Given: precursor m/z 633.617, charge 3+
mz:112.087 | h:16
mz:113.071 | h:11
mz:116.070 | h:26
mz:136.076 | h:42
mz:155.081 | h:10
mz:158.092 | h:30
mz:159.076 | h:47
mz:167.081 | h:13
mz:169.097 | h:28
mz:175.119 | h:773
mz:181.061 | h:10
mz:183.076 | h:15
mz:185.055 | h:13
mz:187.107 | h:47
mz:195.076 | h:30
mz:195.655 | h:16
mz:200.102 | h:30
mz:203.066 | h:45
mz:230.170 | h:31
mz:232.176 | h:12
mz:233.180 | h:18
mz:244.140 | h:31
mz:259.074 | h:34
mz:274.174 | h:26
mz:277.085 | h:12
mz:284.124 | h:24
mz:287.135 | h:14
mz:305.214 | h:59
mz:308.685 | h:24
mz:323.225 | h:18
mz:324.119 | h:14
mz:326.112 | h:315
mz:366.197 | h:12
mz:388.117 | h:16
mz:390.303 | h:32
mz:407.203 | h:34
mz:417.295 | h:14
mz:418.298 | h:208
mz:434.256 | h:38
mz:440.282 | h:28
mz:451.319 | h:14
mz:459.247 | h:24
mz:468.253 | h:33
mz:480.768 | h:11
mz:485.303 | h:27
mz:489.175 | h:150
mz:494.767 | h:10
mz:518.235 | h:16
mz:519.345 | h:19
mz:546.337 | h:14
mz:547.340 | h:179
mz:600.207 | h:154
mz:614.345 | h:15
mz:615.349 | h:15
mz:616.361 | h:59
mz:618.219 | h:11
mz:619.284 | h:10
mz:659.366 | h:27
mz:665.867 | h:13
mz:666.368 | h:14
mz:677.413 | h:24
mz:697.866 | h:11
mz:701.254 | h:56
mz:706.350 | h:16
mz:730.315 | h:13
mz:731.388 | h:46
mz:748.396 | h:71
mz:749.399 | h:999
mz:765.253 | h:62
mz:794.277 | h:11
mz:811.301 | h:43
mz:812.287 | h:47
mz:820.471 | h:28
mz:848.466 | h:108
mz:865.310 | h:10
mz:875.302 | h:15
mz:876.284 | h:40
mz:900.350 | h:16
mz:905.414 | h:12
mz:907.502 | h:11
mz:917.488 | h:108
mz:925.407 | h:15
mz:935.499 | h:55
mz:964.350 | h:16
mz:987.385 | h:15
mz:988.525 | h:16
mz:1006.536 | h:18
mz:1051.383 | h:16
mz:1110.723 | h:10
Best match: [TMTpro]-LESDVSAQM[Oxidation]EYC[Trioxidation]R, probability 0.90
Bonds covered: 11 of 12; Protein: Fibrinogen beta chain (FGB, P02675); Species: Homo sapiens; Order not shown by the fragments: S3-D4
Peak assignments: {"y1 +R": 175.119, "y2 +C[Trioxidation]": 326.112, "y3 +Y": 489.175, "y4 +E": 618.219, "y5 +M[Oxidation]": 765.253, "y7 +AQ": 964.350, "y8 +S": 1051.383, "b1 +[TMTpro]-L": 418.298, "b2 +E": 547.340, "b4 +SD": 749.399, "b5 +V": 848.466, "b6 +S": 935.499, "b7 +A": 1006.536, "y1-NH3": 158.092, "y4-H2O": 600.207, "y5-CH4SO": 701.254, "y6-H2O": 875.302, "y6-NH3": 876.284, "y7-CH4SO": 900.350, "y8-CH4SO": 987.385, "b3-H2O": 616.361, "b4-H2O": 731.388, "b6-H2O": 917.488, "b7-H2O": 988.525, "a1": 390.303, "a2": 519.345, "a5": 820.471, "a6": 907.502, "int. SA": 159.076, "int. VS-H2O": 169.097, "int. SD-H2O": 185.055, "int. VS": 187.107, "int. AQ": 200.102, "int. SD": 203.066, "int. M[Oxidation]E-H2O": 259.074, "int. M[Oxidation]E": 277.085, "int. SAQ": 287.135, "Imm-R-NH3": 112.087, "Imm-Y": 136.076, "intact tag": 305.214}

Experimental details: Taxon: Homo sapiens. Proteins were proteolysed with trypsin. Acquisition details: instrument Orbitrap Exploris 480, fragmentation HCD.